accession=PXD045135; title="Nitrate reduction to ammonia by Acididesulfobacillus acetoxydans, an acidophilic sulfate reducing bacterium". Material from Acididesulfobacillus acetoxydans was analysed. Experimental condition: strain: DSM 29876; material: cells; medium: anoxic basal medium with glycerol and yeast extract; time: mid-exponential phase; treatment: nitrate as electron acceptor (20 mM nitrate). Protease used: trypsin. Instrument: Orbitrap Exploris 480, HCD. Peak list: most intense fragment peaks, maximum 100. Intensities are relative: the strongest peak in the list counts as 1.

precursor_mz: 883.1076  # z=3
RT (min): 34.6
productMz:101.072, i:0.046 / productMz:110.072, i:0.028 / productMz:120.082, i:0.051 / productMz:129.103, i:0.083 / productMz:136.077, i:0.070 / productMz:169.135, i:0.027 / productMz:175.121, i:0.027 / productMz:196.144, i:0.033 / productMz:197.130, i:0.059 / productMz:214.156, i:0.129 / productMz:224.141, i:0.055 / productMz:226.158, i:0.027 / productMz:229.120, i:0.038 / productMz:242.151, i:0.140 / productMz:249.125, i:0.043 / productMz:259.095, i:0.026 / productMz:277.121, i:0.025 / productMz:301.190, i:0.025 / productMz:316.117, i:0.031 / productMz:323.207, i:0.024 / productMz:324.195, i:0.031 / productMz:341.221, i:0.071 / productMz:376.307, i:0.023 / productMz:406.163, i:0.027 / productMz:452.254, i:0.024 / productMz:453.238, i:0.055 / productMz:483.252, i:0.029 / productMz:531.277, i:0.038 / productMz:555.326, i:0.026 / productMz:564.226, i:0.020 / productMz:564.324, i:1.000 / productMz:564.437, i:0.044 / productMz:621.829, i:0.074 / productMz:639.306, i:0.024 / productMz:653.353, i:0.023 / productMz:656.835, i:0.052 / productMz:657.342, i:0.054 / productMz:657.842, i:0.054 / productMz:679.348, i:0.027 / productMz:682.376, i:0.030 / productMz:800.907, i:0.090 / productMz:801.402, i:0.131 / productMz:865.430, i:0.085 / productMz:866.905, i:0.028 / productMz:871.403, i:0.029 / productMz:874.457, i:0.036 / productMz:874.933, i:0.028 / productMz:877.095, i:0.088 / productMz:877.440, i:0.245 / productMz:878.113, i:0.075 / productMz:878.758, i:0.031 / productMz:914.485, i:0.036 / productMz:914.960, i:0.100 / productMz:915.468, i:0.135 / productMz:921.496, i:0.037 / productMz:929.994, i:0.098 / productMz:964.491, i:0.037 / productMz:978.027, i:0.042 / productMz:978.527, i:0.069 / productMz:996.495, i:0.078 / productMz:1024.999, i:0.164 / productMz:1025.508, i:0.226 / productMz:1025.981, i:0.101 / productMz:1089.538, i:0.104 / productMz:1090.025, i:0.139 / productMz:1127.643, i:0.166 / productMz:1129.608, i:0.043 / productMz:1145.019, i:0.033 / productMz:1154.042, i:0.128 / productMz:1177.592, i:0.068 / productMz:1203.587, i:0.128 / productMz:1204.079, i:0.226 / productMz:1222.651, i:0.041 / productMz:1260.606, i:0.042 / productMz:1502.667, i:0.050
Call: QLVEEGYVEGWDDPRMPTLSGLR (confidence 99%)
Mods: none | Molecular formula: C116H179N31O38S | Explained intensity: 70% | Cleavages seen: 12 of 22 | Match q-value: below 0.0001 | Source protein: Glutamine--tRNA ligase (glnS, A0A8S0VX68)
Assigned peaks:
564.324: y10^2
877.440: prec-NH3^3
1025.508: y18^2 M+1
1204.079: y21^2 M+1
1127.643: y10
1024.999: y18^2
242.151: b2
915.468: y16^2 M+1
801.402: y14^2 M+1
214.156: a2
1203.587: y21^2
1154.042: y20^2
1089.538: y19^2
914.960: y16^2
800.907: y14^2
877.095: prec-H2O^3
865.430: y15^2
996.495: y17^2
621.829: y11^2
341.221: b3
136.077: Y immonium
453.238: b4-NH3
224.141: b2-H2O
1502.667: b13-H2O
101.072: a1
229.120: int(VE)
1145.019: y20-H2O^2
316.117: int(EEG)
324.195: b3-NH3
175.121: y1
679.348: y12^2
259.095: int(EE)
555.326: y10-H2O^2
452.254: b4-H2O
323.207: b3-H2O
639.306: b6-NH3